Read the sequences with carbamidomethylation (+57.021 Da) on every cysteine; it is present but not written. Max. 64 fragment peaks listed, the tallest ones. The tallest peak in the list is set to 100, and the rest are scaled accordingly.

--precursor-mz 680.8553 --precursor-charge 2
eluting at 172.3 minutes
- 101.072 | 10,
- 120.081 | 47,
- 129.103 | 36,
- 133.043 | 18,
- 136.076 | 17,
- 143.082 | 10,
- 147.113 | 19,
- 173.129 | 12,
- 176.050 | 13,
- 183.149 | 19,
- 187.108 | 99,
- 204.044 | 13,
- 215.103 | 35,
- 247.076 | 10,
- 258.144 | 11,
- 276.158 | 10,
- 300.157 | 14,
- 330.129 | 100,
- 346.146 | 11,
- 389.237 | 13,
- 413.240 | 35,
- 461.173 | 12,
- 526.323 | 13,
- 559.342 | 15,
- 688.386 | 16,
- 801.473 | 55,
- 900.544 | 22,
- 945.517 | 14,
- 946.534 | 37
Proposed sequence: DVDMVIEAVIEK [99%]
Precursor error: +0.4 ppm; Explained intensity: 70%; Precursor neutral mass: 1359.696 Da; Residues whose order the peaks leave open: D1-V2, A8-V9
Fragment matches:
129.10	y1-H2O+
147.11	y1+
187.11	a2+
215.10	b2+
247.08	internal DM
258.14	y2-H2O+
276.16	y2+
300.16	internal EAV
330.13	b3+
346.15	internal VDM
389.24	y3+
413.24	internal VIEA
461.17	b4+
559.34	y5+
688.39	y6+
801.47	y7+
900.54	y8+

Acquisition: Enzyme used for proteolysis: trypsin. The mass spectrometer used for acquisition was Q Exactive.